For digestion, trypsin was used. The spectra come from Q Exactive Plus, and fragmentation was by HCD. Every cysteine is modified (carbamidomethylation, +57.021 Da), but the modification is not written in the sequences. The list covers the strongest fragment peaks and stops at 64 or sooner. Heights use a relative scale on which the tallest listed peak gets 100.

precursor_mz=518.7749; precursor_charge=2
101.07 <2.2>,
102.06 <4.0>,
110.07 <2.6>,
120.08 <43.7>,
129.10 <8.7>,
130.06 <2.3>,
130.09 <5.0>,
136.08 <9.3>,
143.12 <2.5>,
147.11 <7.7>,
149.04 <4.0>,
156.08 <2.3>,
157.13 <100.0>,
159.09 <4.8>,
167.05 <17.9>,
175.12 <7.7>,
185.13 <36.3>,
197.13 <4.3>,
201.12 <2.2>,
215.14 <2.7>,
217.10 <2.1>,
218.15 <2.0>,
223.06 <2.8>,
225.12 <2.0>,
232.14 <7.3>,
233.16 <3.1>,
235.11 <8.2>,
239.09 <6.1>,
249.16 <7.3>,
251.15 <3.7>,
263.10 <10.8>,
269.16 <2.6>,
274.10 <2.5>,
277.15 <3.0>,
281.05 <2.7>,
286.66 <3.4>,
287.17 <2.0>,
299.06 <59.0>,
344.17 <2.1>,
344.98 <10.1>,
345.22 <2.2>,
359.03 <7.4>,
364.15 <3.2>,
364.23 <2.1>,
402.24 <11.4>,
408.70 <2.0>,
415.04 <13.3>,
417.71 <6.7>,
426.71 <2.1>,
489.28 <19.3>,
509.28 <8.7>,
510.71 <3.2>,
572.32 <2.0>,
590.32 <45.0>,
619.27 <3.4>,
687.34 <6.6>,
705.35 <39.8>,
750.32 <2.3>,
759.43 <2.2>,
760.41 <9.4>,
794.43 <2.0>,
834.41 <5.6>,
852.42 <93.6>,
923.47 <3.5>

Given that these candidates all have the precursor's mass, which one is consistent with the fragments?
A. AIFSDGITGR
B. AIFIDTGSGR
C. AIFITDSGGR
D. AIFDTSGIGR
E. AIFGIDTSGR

Selected: D, AIFDTSGIGR. Compare the matched b and y ions: 6 for A, 6 for B, 6 for C, 10 for D and 6 for E.

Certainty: 99%
Annotated peaks: imm(F) at 120.08; a2 at 157.13; y1 at 175.12; b2 at 185.13; y2 at 232.14; internal FD-CO at 235.11; internal FD at 263.10; y6-H2O++ at 286.66; y7-H2O++ at 344.17; y3 at 345.22; internal FDT at 364.15; y4 at 402.24; y8-H2O++ at 417.71; y8++ at 426.71; y5 at 489.28; y6-H2O at 572.32; y6 at 590.32; y7-H2O at 687.34; y7 at 705.35; y8-H2O at 834.41; y8 at 852.42